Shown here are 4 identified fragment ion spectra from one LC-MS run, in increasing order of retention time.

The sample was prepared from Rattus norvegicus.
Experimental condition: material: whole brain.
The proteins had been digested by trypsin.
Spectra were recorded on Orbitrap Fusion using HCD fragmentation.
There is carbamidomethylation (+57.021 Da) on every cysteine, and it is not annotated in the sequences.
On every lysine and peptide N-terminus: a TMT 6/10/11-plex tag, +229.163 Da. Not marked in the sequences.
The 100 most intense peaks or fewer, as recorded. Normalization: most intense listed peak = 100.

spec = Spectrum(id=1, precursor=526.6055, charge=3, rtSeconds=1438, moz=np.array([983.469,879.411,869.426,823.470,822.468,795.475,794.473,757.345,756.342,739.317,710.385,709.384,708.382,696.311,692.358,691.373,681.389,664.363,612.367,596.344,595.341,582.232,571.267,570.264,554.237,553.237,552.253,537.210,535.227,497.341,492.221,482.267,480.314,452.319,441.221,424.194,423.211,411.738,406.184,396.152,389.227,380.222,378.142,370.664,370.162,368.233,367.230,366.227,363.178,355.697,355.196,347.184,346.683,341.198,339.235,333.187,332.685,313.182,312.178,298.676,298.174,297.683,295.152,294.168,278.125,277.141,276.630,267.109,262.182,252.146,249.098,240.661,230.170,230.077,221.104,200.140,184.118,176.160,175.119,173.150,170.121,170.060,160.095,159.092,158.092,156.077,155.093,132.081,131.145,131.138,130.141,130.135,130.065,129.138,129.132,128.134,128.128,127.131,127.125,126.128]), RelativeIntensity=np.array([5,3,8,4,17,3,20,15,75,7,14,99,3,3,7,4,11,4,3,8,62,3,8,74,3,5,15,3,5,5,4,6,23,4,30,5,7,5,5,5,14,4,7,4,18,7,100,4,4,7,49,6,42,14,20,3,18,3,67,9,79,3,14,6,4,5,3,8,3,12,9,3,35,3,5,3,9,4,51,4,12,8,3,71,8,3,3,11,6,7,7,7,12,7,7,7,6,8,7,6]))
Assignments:
y1	175.119
y2	312.178
y3	441.221
y4	570.264
y5	756.342
y6	869.426
y7	983.469
b1	367.230
b1++	184.118
b2	480.314
b2++	240.661
b3	595.341
b3++	298.174
b4	709.384
b4++	355.196
b5	822.468
b5++	411.738
y1-NH3	158.092
y2-H2O	294.168
y2-NH3	295.152
y3-H2O	423.211
y3-NH3	424.194
y4-H2O	552.253
y4-NH3	553.237
y4-H2O++	276.630
y5-NH3	739.317
y5-NH3++	370.162
b4-H2O	691.373
b4-NH3	692.358
b4-NH3++	346.683
a1	339.235
a2	452.319
a4	681.389
a5	794.473
int(DN)	230.077
int(EH-H2O)	249.098
int(EH)	267.109
int(EEH-H2O)	378.142
int(EEH)	396.152
int(WEEH)	582.232
W immonium	159.092
tag ion	230.170
reporter ion	126.128
reporter ion	127.125
reporter ion	127.131
reporter ion	128.128
reporter ion	128.134
reporter ion	129.132
reporter ion	129.138
reporter ion	130.135
reporter ion	130.141
reporter ion	131.138
reporter ion	131.145
W immonium isotope	160.095
b3++ isotope	298.676
y2 isotope	313.182
b4-NH3++ isotope	347.184
b4++ isotope	355.697
b1 isotope	368.233
y5-NH3++ isotope	370.664
y4-NH3 isotope	554.237
y4 isotope	571.267
b3 isotope	596.344
b4 isotope	710.385
y5 isotope	757.345
a5 isotope	795.475
b5 isotope	823.470
Best hit: HLDNLWEEHR (firm, 99%)

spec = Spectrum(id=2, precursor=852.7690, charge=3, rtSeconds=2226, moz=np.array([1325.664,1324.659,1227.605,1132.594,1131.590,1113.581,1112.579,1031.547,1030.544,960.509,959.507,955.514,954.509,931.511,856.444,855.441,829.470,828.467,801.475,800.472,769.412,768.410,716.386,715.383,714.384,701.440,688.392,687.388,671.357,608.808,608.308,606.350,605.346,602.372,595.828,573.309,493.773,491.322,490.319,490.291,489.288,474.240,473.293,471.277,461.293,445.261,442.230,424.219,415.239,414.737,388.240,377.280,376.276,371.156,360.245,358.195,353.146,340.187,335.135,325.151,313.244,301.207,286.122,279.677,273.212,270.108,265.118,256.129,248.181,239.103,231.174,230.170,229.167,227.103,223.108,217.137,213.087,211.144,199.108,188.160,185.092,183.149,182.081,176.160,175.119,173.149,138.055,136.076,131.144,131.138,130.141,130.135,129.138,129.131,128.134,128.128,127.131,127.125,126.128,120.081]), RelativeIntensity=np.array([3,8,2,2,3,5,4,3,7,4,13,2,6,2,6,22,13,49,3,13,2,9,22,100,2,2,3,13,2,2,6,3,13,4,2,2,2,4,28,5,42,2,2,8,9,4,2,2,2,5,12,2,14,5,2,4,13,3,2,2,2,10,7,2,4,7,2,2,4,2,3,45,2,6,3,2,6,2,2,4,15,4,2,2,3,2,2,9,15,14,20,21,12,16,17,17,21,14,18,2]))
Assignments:
y1	376.276
y2	490.319
y3	605.346
y4	768.410
y5	855.441
y6	954.509
y8	1112.579
y9	1227.605
y10	1324.659
b1	301.207
b2	388.240
b3	489.288
b5	715.383
b6	828.467
b7	959.507
b8	1030.544
b9	1131.590
y2-NH3	473.293
b3-H2O	471.277
b9-H2O	1113.581
a1	273.212
a2	360.245
a3	461.293
a5	687.388
a6	800.472
a7	931.511
int(PD-CO)	185.092
int(TP)	199.108
int(PD)	213.087
int(PE)	227.103
int(PDG)	270.108
int(PEI)	340.187
int(TPDG)	371.156
Y immonium	136.076
tag ion	230.170
reporter ion	126.128
reporter ion	127.125
reporter ion	127.131
reporter ion	128.128
reporter ion	128.134
reporter ion	129.131
reporter ion	129.138
reporter ion	130.135
reporter ion	130.141
reporter ion	131.138
reporter ion	131.144
tag ion isotope	231.174
y1 isotope	377.280
b3 isotope	490.291
y2 isotope	491.322
y3 isotope	606.350
a5 isotope	688.392
b5 isotope	716.386
y4 isotope	769.412
a6 isotope	801.475
b6 isotope	829.470
y5 isotope	856.444
y6 isotope	955.514
b7 isotope	960.509
b8 isotope	1031.547
b9 isotope	1132.594
y10 isotope	1325.664
Best hit: ASTPEIMATTPDGTVSYDNK (firm, 99%)

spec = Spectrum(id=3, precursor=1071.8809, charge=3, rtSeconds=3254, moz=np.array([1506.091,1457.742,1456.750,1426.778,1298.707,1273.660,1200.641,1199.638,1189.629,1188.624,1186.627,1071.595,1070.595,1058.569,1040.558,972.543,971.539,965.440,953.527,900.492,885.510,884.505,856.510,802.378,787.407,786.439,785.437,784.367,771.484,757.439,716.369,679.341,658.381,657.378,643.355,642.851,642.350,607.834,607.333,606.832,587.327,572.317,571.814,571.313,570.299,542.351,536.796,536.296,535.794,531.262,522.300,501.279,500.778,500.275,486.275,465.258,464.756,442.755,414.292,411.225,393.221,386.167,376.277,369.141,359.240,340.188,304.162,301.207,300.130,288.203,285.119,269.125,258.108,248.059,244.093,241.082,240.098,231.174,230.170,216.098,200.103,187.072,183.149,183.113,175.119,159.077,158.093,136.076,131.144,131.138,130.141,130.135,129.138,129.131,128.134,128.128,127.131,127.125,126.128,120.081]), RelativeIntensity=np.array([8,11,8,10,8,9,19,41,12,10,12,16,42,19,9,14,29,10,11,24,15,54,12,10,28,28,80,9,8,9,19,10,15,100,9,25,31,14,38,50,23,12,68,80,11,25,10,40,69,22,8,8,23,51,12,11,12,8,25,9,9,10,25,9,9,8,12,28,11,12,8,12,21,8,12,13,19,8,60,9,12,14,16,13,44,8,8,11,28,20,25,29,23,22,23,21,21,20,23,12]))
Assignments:
y1	175.119
y2	288.203
y3	359.240
y5	587.327
y6	716.369
y7	787.407
y8	900.492
y11	1199.638
y12	1298.707
y13	1426.778
b1	301.207
b2	414.292
b3	542.351
b4	657.378
b5	785.437
b6	884.505
b7	971.539
b8	1058.569
b9	1186.627
b10	1273.660
y1-NH3	158.093
y5-NH3	570.299
b7-H2O	953.527
b8-H2O	1040.558
a5	757.439
a6	856.510
int(SA)	159.077
int(AD)	187.072
int(AQ)	200.103
int(SQ)	216.098
int(QE-H2O)	240.098
int(QD)	244.093
int(QE)	258.108
int(NNA)	300.130
int(QEQ)	386.167
tag ion	230.170
reporter ion	126.128
reporter ion	127.125
reporter ion	127.131
reporter ion	128.128
reporter ion	128.134
reporter ion	129.131
reporter ion	129.138
reporter ion	130.135
reporter ion	130.141
reporter ion	131.138
reporter ion	131.144
tag ion isotope	231.174
b4 isotope	658.381
b5 isotope	786.439
b6 isotope	885.510
b7 isotope	972.543
y11 isotope	1200.641
Best hit: ALQDQVSSQSADAQEQVEGLLAENNALR (firm, 98%)

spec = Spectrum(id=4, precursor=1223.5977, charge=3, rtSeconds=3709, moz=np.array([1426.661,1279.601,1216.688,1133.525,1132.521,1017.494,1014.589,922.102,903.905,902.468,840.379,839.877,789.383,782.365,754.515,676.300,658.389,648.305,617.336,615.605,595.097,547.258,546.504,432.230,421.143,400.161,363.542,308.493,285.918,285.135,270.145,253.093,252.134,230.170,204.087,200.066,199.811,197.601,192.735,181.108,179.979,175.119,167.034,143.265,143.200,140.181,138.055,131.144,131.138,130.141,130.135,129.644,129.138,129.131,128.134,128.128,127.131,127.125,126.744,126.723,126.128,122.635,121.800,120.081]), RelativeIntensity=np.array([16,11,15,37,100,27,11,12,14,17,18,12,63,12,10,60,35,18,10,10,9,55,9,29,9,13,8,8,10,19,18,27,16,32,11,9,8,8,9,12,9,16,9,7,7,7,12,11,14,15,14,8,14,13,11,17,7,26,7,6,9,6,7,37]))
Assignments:
y1	175.119
y6	658.389
y12	1216.688
b2	432.230
b3	547.258
b4	676.300
b5	789.383
b6	902.468
b7	1017.494
b8	1132.521
b9	1279.601
b10	1426.661
b11++	782.365
b12++	839.877
b13++	903.905
a4	648.305
int(PTA-H2O)	252.134
int(HD)	253.093
int(PTA)	270.145
int(FH)	285.135
int(FHD)	400.161
F immonium	120.081
tag ion	230.170
reporter ion	126.128
reporter ion	127.125
reporter ion	127.131
reporter ion	128.128
reporter ion	128.134
reporter ion	129.131
reporter ion	129.138
reporter ion	130.135
reporter ion	130.141
reporter ion	131.138
reporter ion	131.144
b12++ isotope	840.379
b8 isotope	1133.525
Best hit: SDDELLDDFFHDQSTATSQAGTLSSIPTALTR (good, 90%)